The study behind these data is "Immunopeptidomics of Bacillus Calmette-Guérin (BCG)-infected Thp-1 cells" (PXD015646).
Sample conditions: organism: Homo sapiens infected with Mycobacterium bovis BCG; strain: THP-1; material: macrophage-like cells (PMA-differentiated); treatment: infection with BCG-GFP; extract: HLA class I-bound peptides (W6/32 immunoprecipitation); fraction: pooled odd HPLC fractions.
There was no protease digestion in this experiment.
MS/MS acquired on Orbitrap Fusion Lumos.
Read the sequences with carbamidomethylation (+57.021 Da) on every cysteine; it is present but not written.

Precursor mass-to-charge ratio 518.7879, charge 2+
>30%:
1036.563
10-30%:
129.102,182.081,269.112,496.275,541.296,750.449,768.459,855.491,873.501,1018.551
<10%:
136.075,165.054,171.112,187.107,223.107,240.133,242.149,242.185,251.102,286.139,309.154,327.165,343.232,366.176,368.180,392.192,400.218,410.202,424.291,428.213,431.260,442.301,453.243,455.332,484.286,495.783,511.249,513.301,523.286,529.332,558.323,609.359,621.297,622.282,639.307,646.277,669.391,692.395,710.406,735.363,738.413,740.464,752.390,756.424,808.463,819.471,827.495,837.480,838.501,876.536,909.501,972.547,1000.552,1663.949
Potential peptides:
1) [Gln->pyro-Glu]-QSKTIKVSY | 99%
Modifications: cyclisation to pyroglutamate on the N-terminus | Precursor mass error: +1.1 ppm | Bond coverage: 7 of 8 | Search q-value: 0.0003 | Protein match: ELAV-like protein 1 (ELAVL1, Q15717) | Neutral mass: 1035.561 Da | Order not fixed by the main ion series: Q1-S2
Peak identities:
y1: 182.081
y2: 269.112
y3: 368.180
y4: 496.275
y5: 609.359
y6: 710.406
y7: 838.501
b3: 327.165
b4: 428.213
b5: 541.296
b6: 669.391
b7: 768.459
b8: 855.491
y2-H2O: 251.102
y6-H2O: 692.395
b3-H2O: 309.154
b4-H2O: 410.202
b5-H2O: 523.286
b7-H2O: 750.449
b8-H2O: 837.480
a4: 400.218
a5: 513.301
a7: 740.464
a8: 827.495
precursor: 1036.563
internal VS: 187.107
internal IK: 242.185
internal KTI: 343.232
internal TIKV: 442.301
imm(Y): 136.075